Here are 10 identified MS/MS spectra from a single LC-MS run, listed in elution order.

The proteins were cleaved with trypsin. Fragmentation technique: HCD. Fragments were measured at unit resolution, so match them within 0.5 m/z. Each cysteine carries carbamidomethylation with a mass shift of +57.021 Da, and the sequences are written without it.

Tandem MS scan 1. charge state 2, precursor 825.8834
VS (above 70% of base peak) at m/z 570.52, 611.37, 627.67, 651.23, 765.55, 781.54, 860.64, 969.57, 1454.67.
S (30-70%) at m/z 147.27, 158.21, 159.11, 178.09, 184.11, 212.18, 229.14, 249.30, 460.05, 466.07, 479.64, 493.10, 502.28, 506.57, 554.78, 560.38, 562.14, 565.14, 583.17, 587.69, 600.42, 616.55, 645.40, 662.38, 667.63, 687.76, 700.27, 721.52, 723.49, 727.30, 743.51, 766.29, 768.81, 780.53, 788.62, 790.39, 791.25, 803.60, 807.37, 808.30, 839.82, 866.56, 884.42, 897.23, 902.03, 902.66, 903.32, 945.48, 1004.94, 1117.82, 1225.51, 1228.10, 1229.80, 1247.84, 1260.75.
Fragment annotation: 147.27 y1, 249.30 a2, 560.38 y5, 791.25 b7, 860.64 y8
Peptide call: FEAGEEKNDAALNDK, 90%
Precursor mass error: -0.6 ppm
Explained intensity: 9%
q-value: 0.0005
Observed mass: 1649.752 Da

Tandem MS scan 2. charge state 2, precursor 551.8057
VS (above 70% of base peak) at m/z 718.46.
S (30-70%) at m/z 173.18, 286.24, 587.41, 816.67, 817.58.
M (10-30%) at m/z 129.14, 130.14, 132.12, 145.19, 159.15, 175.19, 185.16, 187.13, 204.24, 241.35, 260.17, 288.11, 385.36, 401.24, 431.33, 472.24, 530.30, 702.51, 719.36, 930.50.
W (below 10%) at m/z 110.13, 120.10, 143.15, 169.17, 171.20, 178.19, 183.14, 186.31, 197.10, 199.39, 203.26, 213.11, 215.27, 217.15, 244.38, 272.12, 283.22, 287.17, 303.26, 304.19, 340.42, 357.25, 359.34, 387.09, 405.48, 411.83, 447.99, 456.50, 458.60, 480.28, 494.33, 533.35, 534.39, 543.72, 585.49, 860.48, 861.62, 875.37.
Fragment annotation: 145.19 a2, 173.18 b2, 175.19 y1, 286.24 b3, 357.25 a4, 385.36 b4, 431.33 y4, 530.30 y5, 587.41 y6, 718.46 y7, 719.36 y7 iso1, 817.58 y8, 930.50 y9
Peptide call: TALVMGVANAR, 99%
Precursor mass error: +0.3 ppm
Explained intensity: 43%
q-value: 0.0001
Observed mass: 1101.597 Da

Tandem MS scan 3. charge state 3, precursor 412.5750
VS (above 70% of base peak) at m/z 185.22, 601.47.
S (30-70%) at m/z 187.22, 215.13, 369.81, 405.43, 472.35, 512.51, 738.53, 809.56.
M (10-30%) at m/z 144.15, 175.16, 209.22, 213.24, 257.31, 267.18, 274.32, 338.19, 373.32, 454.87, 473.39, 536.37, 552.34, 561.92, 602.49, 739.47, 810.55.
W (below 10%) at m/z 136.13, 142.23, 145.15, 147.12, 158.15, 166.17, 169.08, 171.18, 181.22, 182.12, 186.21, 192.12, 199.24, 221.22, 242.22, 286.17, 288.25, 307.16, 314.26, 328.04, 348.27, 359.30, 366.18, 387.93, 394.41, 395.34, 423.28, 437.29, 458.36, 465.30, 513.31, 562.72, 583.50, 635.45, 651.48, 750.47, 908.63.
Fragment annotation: 158.15 y1-NH3, 175.16 y1, 185.22 a2, 187.22 y3^2, 213.24 b2, 257.31 y2-NH3, 274.32 y2, 369.81 y6^2, 373.32 y3, 405.43 y7^2, 423.28 b8-H2O^2, 454.87 y8^2, 472.35 y4, 473.39 y4 iso1, 512.51 y9^2, 561.92 y10^2, 601.47 y5, 602.49 y5 iso1, 635.45 b6, 738.53 y6, 739.47 y6 iso1, 809.56 y7, 810.55 y7 iso1, 908.63 y8
Peptide call: LVDVAHEVVVR, 99%
Precursor mass error: -0.2 ppm
Explained intensity: 70%
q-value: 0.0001
Observed mass: 1234.703 Da

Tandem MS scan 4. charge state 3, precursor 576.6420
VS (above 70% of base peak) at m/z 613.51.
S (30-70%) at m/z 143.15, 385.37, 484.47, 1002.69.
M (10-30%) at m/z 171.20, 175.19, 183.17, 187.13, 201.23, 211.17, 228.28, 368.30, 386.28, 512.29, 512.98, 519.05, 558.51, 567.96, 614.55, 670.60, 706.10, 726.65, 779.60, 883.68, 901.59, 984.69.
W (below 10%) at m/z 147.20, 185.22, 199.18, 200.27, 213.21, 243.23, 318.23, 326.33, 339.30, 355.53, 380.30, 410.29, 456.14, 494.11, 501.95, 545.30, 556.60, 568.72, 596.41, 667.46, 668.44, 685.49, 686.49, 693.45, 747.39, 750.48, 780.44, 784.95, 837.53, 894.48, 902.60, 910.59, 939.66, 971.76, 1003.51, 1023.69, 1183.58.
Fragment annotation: 143.15 a2, 171.20 b2, 175.19 y1, 318.23 b3, 368.30 y3-NH3, 385.37 y3, 386.28 y3 iso1, 484.47 y4, 501.95 b10^2, 545.30 b5, 558.51 b11^2, 596.41 y5-NH3, 613.51 y5, 614.55 y5 iso1, 670.60 y12^2, 706.10 y13^2, 726.65 y6, 779.60 y14^2, 901.59 b9, 902.60 b9 iso1, 971.76 y9, 1002.69 b10, 1003.51 b10 iso1
Peptide call: GLM(ox)ARPDGSTIEVPIR, 99%
Precursor mass error: +0.3 ppm
Explained intensity: 57%
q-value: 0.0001
Observed mass: 1726.904 Da

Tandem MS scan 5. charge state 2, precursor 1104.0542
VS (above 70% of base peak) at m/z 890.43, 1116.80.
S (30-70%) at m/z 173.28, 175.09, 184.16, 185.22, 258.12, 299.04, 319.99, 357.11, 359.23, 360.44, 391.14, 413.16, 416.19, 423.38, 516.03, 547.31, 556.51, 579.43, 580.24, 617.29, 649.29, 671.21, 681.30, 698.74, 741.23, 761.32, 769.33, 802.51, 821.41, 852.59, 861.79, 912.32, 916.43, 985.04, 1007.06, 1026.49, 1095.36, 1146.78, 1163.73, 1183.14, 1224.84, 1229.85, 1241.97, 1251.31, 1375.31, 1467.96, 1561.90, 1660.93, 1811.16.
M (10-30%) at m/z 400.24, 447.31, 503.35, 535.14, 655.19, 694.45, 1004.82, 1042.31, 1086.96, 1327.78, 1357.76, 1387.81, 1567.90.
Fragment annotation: 423.38 y3, 547.31 b5, 802.51 y6, 1095.36 parent-H2O^2, 1116.80 y9, 1387.81 b13-H2O, 1561.90 y13, 1660.93 y14
Peptide call: FVATQVSDQDISNIHEYLK, 90%
Precursor mass error: +1.5 ppm
Explained intensity: 17%
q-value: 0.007
Observed mass: 2206.094 Da

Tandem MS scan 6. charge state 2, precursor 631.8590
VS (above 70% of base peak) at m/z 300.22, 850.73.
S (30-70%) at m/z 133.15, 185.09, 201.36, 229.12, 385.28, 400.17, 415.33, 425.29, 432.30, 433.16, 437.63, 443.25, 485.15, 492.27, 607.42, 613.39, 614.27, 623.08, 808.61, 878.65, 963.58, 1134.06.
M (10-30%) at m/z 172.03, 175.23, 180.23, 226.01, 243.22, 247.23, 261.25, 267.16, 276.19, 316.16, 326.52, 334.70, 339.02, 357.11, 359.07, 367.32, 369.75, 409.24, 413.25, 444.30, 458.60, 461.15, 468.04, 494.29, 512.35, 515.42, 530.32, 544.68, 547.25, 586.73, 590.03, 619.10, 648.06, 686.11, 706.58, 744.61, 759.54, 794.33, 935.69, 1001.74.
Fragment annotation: 175.23 y1, 229.12 b2, 300.22 b3, 385.28 a4, 413.25 b4, 494.29 y4, 607.42 y5, 623.08 parent-H2O^2, 706.58 y6, 963.58 y9
Peptide call: LDALGSVLYVGR, 99%
Precursor mass error: +0.3 ppm
Explained intensity: 20%
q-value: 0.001
Observed mass: 1261.703 Da

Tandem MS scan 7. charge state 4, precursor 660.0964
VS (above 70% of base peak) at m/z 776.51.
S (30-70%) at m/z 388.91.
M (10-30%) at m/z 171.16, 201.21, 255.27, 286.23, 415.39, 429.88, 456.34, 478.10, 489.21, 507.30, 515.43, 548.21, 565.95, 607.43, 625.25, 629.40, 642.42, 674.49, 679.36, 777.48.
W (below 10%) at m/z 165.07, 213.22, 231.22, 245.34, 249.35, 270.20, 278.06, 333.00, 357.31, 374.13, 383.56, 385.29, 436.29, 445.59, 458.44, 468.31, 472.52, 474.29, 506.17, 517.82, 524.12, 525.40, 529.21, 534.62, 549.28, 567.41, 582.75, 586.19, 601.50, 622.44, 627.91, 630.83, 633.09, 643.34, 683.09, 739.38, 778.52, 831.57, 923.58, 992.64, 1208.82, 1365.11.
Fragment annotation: 171.16 b2, 270.20 b3, 357.31 b8^2, 388.91 y8^2, 436.29 y4, 445.59 y9^2, 456.34 b5, 507.30 y5, 622.44 y6, 642.42 y19^3, 679.36 y7, 683.09 b14^2, 739.38 b15^2, 776.51 y8, 777.48 y8 iso1
Peptide call: VAVADVGTNSSHLLIAEALPGDAGGFR, 90%
Precursor mass error: +0.3 ppm
Explained intensity: 41%
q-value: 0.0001
Observed mass: 2636.356 Da

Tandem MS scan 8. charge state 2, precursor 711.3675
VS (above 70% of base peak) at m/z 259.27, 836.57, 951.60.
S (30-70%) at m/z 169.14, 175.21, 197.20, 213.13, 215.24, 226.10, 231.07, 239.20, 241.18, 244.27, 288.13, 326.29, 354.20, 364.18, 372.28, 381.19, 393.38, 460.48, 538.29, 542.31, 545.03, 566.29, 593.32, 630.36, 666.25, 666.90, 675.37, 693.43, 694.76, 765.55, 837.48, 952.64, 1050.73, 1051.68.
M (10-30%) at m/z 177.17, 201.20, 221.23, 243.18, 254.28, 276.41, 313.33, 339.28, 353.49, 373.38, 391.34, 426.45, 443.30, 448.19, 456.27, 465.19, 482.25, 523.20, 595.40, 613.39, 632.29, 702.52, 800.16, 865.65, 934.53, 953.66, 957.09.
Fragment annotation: 175.21 y1, 231.07 a2, 241.18 b2-H2O, 259.27 b2, 288.13 y2, 354.20 b3-H2O, 372.28 b3, 443.30 a4, 538.29 y4, 666.25 y5, 702.52 parent-H2O^2, 765.55 y6, 836.57 y7, 837.48 y7 iso1, 934.53 y8-NH3, 951.60 y8, 952.64 y8 iso1, 1050.73 y9
Peptide call: EEIVDAVQSYLR, 99%
Precursor mass error: +0.4 ppm
Explained intensity: 35%
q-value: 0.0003
Observed mass: 1420.720 Da

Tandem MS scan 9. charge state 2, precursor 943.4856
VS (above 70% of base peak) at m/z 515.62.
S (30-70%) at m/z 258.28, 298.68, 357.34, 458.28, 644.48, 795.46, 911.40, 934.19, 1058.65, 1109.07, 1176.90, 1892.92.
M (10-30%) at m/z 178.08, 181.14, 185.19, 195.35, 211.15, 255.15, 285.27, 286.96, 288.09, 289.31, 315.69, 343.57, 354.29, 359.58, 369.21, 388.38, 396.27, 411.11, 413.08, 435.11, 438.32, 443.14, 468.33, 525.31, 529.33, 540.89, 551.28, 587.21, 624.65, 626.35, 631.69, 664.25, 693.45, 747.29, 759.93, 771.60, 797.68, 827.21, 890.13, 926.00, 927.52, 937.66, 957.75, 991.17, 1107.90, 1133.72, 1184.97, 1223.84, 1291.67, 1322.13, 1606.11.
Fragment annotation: 185.19 b2, 289.31 y2, 515.62 y4, 644.48 y5, 934.19 parent-H2O^2, 1058.65 y9
Peptide call: ALIQDWTDADLELLNR, 90%
Precursor mass error: -0.8 ppm
Explained intensity: 17%
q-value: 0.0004
Observed mass: 1884.957 Da

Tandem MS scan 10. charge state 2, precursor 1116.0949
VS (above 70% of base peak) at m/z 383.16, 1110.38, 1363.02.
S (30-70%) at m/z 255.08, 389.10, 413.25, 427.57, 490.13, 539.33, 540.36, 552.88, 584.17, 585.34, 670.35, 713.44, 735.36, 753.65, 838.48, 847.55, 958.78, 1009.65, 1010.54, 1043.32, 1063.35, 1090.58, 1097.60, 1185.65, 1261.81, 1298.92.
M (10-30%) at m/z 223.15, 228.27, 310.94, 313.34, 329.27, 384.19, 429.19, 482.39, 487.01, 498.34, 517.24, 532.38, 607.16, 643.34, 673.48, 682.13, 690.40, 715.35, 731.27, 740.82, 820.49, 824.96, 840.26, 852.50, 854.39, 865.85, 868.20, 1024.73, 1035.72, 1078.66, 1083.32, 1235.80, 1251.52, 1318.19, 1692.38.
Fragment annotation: 228.27 b2, 389.10 y3, 427.57 b4, 540.36 b5, 682.13 y11^2, 852.50 b8-NH3, 1035.72 y8, 1261.81 y10, 1363.02 y11
Peptide call: VQQAIDTITLLQM(ox)EIEELK, 90%
Precursor mass error: -0.6 ppm
Explained intensity: 16%
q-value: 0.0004
Observed mass: 2230.175 Da